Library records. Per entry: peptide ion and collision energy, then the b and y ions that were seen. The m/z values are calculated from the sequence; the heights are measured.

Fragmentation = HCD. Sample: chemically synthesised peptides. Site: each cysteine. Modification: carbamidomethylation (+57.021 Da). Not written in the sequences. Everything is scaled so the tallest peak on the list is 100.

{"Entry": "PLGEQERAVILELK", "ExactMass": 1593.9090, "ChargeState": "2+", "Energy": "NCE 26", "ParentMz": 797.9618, "ions": [[147.11, 12, "y1"], [260.20, 50, "y2"], [389.24, 12, "y3"], [502.32, 12, "y4"], [547.30, 25, "b10(2+)"], [603.85, 25, "b11(2+)"], [668.37, 100, "b12(2+)"], [724.91, 38, "b13(2+)"], [980.52, 12, "b9"], [1093.60, 25, "b10"], [1206.68, 25, "b11"], [1335.73, 50, "b12"]]}

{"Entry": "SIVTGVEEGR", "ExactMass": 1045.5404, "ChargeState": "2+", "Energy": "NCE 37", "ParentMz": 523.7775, "ions": [[175.12, 12, "y1"], [201.12, 69, "b2"], [232.14, 18, "y2"], [300.19, 6, "b3"], [361.18, 15, "y3"], [401.24, 1, "b4"], [490.23, 19, "y4"], [589.29, 10, "y5"], [646.32, 63, "y6"], [747.36, 100, "y7"], [846.43, 73, "y8"]]}

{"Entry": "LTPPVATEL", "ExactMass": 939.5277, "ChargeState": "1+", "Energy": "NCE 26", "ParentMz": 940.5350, "ions": [[508.31, 2, "b5"], [579.35, 6, "b6"], [629.35, 2, "y6"], [680.40, 4, "b7"], [726.40, 100, "y7"], [809.44, 5, "b8"], [827.45, 1, "y8"]]}

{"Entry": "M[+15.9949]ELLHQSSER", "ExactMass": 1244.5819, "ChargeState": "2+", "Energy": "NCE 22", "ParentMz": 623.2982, "ions": [[175.12, 12, "y1"], [277.09, 41, "b2"], [390.17, 75, "b3"], [391.19, 7, "y3"], [428.72, 7, "y7(2+)"], [478.23, 33, "y4"], [485.26, 41, "y8(2+)"], [503.25, 49, "b4"], [606.28, 70, "y5"], [640.31, 38, "b5"], [743.34, 100, "y6"], [768.37, 26, "b6"], [856.43, 61, "y7"], [969.51, 29, "y8"], [1071.48, 25, "b9"]]}

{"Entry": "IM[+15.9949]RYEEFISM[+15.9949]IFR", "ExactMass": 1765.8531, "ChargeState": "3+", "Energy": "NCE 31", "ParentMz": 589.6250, "ions": [[175.12, 10, "y1"], [261.13, 1, "b2"], [291.66, 2, "y4(2+)"], [322.19, 14, "y2"], [335.17, 10, "y5(2+)"], [355.17, 6, "b5(2+)"], [391.72, 3, "y6(2+)"], [417.23, 2, "b3"], [419.69, 19, "b6(2+)"], [435.27, 20, "y3"], [493.23, 16, "b7(2+)"], [549.77, 1, "b8(2+)"], [582.31, 16, "y4"], [593.28, 3, "b9(2+)"], [669.34, 100, "y5"], [709.33, 8, "b5"], [753.87, 4, "y11(2+)"], [782.42, 23, "y6"], [827.39, 9, "y12(2+)"], [838.38, 46, "b6"], [929.49, 7, "y7"], [985.44, 56, "b7"], [1058.53, 2, "y8"], [1098.53, 6, "b8"]]}